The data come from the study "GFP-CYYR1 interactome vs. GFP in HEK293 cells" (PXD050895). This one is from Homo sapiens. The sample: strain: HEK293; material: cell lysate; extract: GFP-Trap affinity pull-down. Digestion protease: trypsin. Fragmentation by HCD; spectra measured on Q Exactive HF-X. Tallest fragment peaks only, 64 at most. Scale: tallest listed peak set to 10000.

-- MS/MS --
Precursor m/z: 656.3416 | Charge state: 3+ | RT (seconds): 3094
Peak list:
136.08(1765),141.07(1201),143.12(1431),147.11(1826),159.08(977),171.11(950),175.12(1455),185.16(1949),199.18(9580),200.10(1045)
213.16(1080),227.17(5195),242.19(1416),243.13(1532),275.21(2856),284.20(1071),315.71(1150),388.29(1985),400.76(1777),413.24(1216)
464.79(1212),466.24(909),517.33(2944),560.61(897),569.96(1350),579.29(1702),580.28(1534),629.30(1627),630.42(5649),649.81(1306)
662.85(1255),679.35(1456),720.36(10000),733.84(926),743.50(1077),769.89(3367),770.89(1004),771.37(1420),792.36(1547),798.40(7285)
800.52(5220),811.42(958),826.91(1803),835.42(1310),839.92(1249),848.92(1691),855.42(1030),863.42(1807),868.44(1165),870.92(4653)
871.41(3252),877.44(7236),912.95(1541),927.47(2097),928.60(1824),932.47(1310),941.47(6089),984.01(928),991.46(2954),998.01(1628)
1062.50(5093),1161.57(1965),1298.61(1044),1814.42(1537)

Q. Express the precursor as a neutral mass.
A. 1966.003 Da, which is the difference m/z − 1.00728 multiplied by 3.

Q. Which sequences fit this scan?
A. ILAQTAAHVAGAAYYYQR
ID confidence: very high

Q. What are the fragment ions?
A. imm. Y at 136.08, y1 at 175.12, a2 at 199.18, int. AGA at 200.10, b2 at 227.17, y3 at 466.24, y4 at 629.30, y11++ at 649.81, y14++ at 771.37, y5 at 792.36, y16++ at 870.92, y17++ at 927.47, precursor++ at 984.01, y8 at 991.46, y9 at 1062.50, y10 at 1161.57
Apparently also in the isolation window: IVSRPEELREDDVGTGAGLLEIKK (4+, m/z 656.86): y1 at 147.11, b2 at 213.16, y2 at 275.21, y3 at 388.29, y4 at 517.33, y5 at 630.42, y6 at 743.50, y7 at 800.52, b7 at 811.42